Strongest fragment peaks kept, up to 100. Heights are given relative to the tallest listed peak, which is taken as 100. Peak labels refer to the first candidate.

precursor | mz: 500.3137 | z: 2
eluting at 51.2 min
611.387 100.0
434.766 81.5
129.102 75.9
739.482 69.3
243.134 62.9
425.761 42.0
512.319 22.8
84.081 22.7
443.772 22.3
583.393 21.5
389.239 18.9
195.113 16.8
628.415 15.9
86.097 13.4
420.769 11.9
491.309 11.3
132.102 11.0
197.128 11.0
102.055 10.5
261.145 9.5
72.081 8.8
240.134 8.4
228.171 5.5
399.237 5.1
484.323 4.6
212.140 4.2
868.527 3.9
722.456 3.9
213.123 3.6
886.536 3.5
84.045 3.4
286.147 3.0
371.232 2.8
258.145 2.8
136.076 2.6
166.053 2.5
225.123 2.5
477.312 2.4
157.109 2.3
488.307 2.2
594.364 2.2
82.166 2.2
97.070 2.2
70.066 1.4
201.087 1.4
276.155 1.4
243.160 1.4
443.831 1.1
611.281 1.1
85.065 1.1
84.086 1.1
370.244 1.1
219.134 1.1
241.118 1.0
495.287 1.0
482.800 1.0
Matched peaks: 72.081 = immonium V, 84.045 = immonium E-H2O, 84.081 = immonium K-NH3, 86.097 = immonium L/I, 102.055 = immonium E, 132.102 = y1, 228.171 = VK internal, 240.134 = KE-H2O internal, 243.134 = y2-H2O, 258.145 = KE internal, 261.145 = y2, 286.147 = b2, 370.244 = b6²⁺, 371.232 = y3-H2O, 389.239 = y3, 399.237 = b3, 425.761 = b7-H2O²⁺, 434.766 = b7²⁺, 484.323 = a4, 488.307 = y4, 491.309 = p-H2O²⁺, 495.287 = b4-NH3, 512.319 = b4, 583.393 = a5, 594.364 = b5-NH3, 611.387 = b5, 722.456 = b6-NH3, 739.482 = b6, 868.527 = b7
Peptide candidates: {"REILVKEL": "98%"}
Mods: none
Monoisotopic mass: 998.6124 Da
Precursor mass error: +0.4 ppm
Intensity explained: 74%
Bonds covered: 6 of 7
Source protein: Interferon regulatory factor 4 (IRF4, Q15306)
Protein positions: 259-266
Order taken from the database: R1-E2

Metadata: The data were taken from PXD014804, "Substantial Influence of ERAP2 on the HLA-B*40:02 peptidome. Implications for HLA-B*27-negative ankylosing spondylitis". The sample was sourced from Homo sapiens. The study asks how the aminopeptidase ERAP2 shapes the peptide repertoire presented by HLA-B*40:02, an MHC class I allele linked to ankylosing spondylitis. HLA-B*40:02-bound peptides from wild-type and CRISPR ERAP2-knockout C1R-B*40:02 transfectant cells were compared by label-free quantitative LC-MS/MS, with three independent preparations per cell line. Recorded for this sample: strain: HMy2.C1R transfected with HLA-B*40:02; material: B lymphoblastoid cells; extract: HLA class I-bound peptides (W6/32 immunoaffinity, acid elution). Enzyme field: none; sample not digested. The measurements used Q Exactive as the mass spectrometer and HCD for fragmentation.